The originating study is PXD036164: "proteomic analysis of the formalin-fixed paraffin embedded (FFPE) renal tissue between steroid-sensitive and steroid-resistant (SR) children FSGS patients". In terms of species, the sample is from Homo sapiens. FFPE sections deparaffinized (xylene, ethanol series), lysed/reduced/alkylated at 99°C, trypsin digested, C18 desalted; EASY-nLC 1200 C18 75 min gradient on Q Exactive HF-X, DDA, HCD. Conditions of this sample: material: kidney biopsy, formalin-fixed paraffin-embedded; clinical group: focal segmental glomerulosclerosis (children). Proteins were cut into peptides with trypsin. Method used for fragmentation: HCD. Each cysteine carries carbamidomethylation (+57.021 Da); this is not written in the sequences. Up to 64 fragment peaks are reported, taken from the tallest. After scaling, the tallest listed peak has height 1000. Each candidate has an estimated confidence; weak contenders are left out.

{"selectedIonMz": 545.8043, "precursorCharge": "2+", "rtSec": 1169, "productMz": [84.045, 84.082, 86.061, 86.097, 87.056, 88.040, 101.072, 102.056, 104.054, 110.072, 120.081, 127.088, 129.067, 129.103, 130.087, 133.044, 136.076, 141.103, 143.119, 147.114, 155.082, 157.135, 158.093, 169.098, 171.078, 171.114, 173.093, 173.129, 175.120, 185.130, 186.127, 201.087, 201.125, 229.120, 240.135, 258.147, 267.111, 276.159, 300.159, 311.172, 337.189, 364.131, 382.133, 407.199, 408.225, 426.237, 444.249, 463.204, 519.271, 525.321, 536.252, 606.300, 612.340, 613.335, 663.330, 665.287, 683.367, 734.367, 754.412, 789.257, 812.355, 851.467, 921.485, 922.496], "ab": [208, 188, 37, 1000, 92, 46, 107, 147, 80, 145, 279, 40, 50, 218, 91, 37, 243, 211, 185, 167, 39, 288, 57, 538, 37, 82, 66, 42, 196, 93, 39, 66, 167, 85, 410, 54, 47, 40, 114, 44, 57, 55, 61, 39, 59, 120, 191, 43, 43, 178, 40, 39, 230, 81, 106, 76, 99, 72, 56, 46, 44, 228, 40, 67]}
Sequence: PAAPAAPAPAEK (99%)
Molecular formula: C49H79N13O15
Monoisotopic mass: 1089.5819 Da
Mass error: +11.2 ppm
Share of listed intensity explained: 41%
Bond coverage: 8 of 11
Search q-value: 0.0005
Protein: Histone H1.4 (H1-4, P10412)
Position in protein: 6-17
Termini: one end was not made by the enzyme
Order not fixed by the main ion series: P1-A2, P7-A8, P9-A10
Fragment matches: 147.114 y1; 276.159 y2; 444.249 y4; 612.340 y6; 754.412 y8; 851.467 y9; 426.237 y9 2+; 922.496 y10; 169.098 b2; 240.135 b3; 337.189 b4; 408.225 b5; 129.103 y1-H2O; 130.087 y1-NH3; 258.147 y2-H2O; 141.103 a2; 311.172 internal AAPA; 84.045 imm. E-H2O; 84.082 imm. K-NH3; 102.056 imm. E